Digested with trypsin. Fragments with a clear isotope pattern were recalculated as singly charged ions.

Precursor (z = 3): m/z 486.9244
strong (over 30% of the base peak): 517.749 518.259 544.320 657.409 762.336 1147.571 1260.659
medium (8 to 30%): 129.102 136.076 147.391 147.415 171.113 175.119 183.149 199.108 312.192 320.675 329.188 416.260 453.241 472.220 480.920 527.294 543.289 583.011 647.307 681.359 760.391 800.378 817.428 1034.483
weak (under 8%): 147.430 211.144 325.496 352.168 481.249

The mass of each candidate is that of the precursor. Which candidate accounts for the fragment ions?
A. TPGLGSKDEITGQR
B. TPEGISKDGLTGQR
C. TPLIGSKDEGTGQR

The answer is C. b and y ion matches: 3 for A, 4 for B and 10 for C.

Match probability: 99%
Peak labels:
171.113,a2
175.119,y1
183.149,internal PL-CO
199.108,b2
211.144,internal PL
312.192,b3
453.241,y13 3+
480.920,parent-H2O 3+
481.249,parent-NH3 3+
517.749,y10 2+
518.259,y5
647.307,y6
762.336,y7
1034.483,y10
1147.571,y11
1260.659,y12